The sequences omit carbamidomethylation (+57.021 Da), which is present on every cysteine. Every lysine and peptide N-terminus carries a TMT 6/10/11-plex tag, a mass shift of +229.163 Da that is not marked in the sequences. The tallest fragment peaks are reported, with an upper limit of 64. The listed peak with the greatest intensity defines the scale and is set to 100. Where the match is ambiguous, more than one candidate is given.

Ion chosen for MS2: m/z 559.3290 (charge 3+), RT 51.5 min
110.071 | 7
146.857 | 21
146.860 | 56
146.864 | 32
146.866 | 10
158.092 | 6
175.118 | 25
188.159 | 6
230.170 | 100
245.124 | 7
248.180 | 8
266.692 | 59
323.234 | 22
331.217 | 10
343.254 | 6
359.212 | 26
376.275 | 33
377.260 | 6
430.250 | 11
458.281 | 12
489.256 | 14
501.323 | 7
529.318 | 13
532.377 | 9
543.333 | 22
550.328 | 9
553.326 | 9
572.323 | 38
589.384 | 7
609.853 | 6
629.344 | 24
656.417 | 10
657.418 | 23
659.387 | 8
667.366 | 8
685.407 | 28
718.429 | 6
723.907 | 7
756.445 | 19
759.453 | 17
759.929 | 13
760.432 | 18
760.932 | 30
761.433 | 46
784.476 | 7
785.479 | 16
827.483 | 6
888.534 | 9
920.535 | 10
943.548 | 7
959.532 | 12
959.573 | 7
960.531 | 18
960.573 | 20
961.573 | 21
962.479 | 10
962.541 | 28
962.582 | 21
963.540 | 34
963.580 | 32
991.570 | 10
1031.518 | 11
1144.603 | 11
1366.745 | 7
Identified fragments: 175.118: y1 | 532.377: y2 | 266.692: y2^2 | 920.535: y6 | 991.570: y7 | 609.853: y9^2 | 659.387: y10^2 | 359.212: b1 | 458.281: b2 | 572.323: b3 | 685.407: b4 | 756.445: b5 | 827.483: b6 | 1144.603: b9 | 158.092: y1-17 | 331.217: a1 | 657.418: a4 | 553.326: p-18^3 | 230.170: whole tag
Peptide call: EVNLAATTDKR
Probability correct: 99%
Other possibilities: n/a
Matched intensity: 36% | Cleavages seen: 8 of 10 | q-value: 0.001 | From protein: Ras association domain-containing protein 5 (RASSF5, Q8WWW0) | Location: 267-277 | Protein's organism: Homo sapiens | Precursor neutral mass: 1674.965 Da | Stretches of unproven order: T7-D9

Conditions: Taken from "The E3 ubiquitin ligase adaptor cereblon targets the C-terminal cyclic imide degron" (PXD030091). The study covers Homo sapiens and Bos taurus. The study maps C-terminal cyclic imide post-translational modifications in proteins and tests whether the E3 ligase adaptor cereblon recognises them as degrons. Proteomes of tissues (red blood cells, bovine lens) and human cell lines were profiled by TMT-labelled quantitative proteomics to see how cereblon regulates these modifications globally. Sample details: strain: MM.1S; material: cells. Proteins were subjected to digestion with trypsin. Peptides were fragmented with HCD and the spectra were recorded on Orbitrap Fusion Lumos.